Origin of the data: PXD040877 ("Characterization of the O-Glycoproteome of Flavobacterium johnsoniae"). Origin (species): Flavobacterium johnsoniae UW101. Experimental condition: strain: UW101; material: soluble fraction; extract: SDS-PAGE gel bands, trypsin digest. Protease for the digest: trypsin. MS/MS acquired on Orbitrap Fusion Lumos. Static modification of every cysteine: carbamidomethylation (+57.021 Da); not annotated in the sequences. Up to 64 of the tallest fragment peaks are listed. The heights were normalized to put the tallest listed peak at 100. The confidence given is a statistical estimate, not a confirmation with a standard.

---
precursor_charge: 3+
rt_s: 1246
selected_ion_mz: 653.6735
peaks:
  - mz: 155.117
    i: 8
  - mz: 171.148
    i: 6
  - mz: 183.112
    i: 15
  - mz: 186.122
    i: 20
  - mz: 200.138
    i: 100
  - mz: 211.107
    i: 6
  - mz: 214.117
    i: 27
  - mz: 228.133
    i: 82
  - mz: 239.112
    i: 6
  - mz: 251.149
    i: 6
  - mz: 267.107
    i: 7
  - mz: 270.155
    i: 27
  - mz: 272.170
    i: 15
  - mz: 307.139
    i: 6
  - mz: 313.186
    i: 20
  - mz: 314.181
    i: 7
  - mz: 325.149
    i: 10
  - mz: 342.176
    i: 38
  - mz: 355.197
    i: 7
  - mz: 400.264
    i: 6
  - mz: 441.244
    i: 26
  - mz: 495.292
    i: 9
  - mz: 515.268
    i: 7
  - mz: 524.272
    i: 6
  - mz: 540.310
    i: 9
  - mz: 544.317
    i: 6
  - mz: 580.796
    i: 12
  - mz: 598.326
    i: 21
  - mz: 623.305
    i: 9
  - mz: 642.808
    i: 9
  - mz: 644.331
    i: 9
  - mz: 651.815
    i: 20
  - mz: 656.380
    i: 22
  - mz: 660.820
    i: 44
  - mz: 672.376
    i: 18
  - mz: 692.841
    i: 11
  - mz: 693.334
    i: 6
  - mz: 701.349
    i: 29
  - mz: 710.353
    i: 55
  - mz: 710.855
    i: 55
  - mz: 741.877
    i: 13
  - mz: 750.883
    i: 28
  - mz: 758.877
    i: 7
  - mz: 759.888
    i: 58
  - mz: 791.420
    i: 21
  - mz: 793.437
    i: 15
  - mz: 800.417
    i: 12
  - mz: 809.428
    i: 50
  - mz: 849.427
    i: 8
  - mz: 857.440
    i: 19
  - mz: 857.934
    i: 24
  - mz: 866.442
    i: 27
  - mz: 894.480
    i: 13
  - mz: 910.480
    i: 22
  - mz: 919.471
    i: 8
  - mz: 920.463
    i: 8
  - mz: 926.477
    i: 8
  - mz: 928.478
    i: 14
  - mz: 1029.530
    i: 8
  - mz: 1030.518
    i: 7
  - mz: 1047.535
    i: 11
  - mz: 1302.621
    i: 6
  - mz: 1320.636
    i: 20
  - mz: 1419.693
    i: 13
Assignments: none made
Match: not identified
Measured neutral mass: 1957.999 Da